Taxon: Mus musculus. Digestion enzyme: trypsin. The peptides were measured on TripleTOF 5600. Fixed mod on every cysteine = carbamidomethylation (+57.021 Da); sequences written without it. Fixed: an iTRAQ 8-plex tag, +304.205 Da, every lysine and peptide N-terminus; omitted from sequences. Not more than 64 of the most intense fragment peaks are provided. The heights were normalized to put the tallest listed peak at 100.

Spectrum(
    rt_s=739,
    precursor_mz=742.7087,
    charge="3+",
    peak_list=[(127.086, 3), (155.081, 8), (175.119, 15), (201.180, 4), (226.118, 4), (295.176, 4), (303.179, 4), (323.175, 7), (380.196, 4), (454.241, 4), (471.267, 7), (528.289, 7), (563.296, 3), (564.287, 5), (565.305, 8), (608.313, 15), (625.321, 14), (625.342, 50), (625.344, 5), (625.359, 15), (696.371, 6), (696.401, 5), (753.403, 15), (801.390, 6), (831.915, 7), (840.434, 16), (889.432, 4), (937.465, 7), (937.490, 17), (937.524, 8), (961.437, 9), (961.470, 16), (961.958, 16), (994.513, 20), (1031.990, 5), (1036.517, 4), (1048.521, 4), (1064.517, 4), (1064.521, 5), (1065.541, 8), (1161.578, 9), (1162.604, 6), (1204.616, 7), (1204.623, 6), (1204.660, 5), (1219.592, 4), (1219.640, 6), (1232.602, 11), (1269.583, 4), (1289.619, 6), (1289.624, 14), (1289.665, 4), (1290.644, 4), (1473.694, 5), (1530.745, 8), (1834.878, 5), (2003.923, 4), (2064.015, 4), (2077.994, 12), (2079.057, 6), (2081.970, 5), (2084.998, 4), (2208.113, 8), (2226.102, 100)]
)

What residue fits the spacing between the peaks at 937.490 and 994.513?
Spacing 57.023 -> glycine (G), residue mass 57.021.

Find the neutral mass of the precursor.
From (m/z − 1.00728) × 3 we get 2225.104 Da.

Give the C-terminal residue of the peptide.
Arginine (R).

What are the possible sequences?
SGDRGETGPAGPSGAPGPAGAR, very strong

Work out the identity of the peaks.
175.119 = y1; 303.179 = y3; 471.267 = y5; 528.289 = y6; 625.342 = y7; 696.371 = y8; 753.403 = y9; 840.434 = y10; 937.490 = y11; 994.513 = y12; 1065.541 = y13; 1162.604 = y14; 1219.640 = y15; 831.915 = y19^2; 889.432 = y20^2; 1834.878 = y21; 564.287 = b3; 1064.521 = b8; 1161.578 = b9; 1232.602 = b10; 1289.624 = b11; 1473.694 = b13; 1530.745 = b14; 801.390 = b15^2; 454.241 = y5-NH3; 608.313 = y7-NH3; 1048.521 = y13-NH3; 1204.623 = a10; 2226.102 = parent; 127.086 = internal GP-CO; 155.081 = internal GP; 226.118 = internal GPA; 380.196 = internal PGPAG

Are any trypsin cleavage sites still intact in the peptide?
The sequence shows 1: after R4.